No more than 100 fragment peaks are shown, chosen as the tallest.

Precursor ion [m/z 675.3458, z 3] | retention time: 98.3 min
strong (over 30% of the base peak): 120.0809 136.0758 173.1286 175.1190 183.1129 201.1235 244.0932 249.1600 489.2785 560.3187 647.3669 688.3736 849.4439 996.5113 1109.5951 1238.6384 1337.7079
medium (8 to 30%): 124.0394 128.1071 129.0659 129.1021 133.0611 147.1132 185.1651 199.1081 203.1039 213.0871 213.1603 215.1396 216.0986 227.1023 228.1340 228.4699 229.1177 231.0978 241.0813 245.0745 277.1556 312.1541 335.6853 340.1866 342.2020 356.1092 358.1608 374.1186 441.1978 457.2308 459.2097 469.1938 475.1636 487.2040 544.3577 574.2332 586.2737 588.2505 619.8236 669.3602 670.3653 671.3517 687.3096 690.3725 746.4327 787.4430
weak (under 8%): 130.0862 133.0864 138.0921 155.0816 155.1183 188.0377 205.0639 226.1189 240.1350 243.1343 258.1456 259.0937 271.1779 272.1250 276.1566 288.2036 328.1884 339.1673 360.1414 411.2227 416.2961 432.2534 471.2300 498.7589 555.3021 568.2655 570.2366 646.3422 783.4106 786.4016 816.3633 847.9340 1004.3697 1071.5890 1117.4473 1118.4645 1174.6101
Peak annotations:
  175.1190 y1
  416.2961 y3
  544.3577 y5
  647.3669 y6
  746.4327 y7
  849.4439 y8
  996.5113 y9
  498.7589 y9++
  1109.5951 y10
  555.3021 y10++
  1238.6384 y11
  619.8236 y11++
  1337.7079 y12
  669.3602 y12++
  783.4106 y14++
  847.9340 y15++
  201.1235 b2
  459.2097 b4
  574.2332 b5
  183.1129 b2-H2O
  312.1541 b3-H2O
  441.1978 b4-H2O
  173.1286 a2
  328.1884 int DIV
  342.2020 int IVE
  356.1092 int EED-H2O
  358.1608 int EDI
  360.1414 int TEE
  374.1186 int EED
  457.2308 int EDIV
  475.1636 int TEED
  487.2040 int EEDI
  120.0809 imm F
Best hit: VTEEDIVELFCVCGALKR (secure)
Molecular formula: C88H146N22O28S2
Precursor mass error: +1.8 ppm
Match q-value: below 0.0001
Order not fixed by the main ion series: V1-T2, G14-A15, L16-K17

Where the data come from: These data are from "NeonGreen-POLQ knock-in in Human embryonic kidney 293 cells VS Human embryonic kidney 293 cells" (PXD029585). In terms of species, the sample is from Homo sapiens. Sample details: strain: HEK-293T; material: nuclear extract; extract: mNeonGreen-Trap immunoprecipitation. Digestion enzyme: trypsin. The mass spectrometer used was Orbitrap Exploris 480, with HCD as the fragmentation method.